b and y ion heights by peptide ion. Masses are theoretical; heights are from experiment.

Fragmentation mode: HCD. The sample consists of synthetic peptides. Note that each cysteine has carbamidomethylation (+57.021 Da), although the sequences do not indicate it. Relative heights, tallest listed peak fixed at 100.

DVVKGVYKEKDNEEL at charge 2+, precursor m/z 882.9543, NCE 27
215.103 40 b2
261.145 2 y2
314.171 21 b3
390.187 1 y3
442.266 4 b4
499.287 13 b5
504.230 7 y4
573.830 2 b10^2
598.356 21 b6
619.257 2 y5
631.343 4 b11^2
662.325 4 y11^2
688.364 10 b12^2
726.372 40 y12^2
747.352 13 y6
752.886 50 b13^2
761.419 10 b7
775.907 29 y13^2
817.407 100 b14^2
825.441 16 y14^2
876.395 14 y7
889.514 7 b8
1004.490 14 y8
1018.557 8 b9
1146.652 9 b10
1167.553 26 y9
1261.679 12 b11
1266.621 8 y10
1323.643 51 y11
1375.722 3 b12
1451.738 13 y12
1504.764 2 b13
1550.806 2 y13

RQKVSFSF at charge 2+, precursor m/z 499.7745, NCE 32
166.086 77 y1
253.118 100 y2
256.669 2 b4^2
285.167 12 b2
300.185 7 b5^2
373.719 21 b6^2
400.187 4 y3
413.262 21 b3
417.235 27 b7^2
512.330 49 b4
599.362 48 b5
714.382 2 y6
746.431 63 b6
833.463 21 b7

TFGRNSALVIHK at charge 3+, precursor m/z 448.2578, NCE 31
147.113 11 y1
248.666 3 y4^2
249.123 9 b2
284.172 47 y2
305.208 4 y5^2
332.164 3 b6^2
367.683 2 b7^2
397.256 22 y3
462.246 1 b4
496.324 25 y4
547.825 100 y10^2
576.289 4 b5
609.408 22 y5
621.359 45 y11^2
663.321 10 b6
680.445 3 y6
734.358 18 b7
847.442 8 b8
946.510 3 b9
1059.595 2 b10

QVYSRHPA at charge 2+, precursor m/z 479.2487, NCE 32
187.108 100 y2
228.134 12 b2
324.167 7 y3
365.685 5 y6^2
386.198 5 b6^2
415.219 3 y7^2
434.725 6 b7^2
480.268 21 y4
567.300 20 y5
634.331 11 b5
730.363 90 y6
771.390 26 b6
829.432 10 y7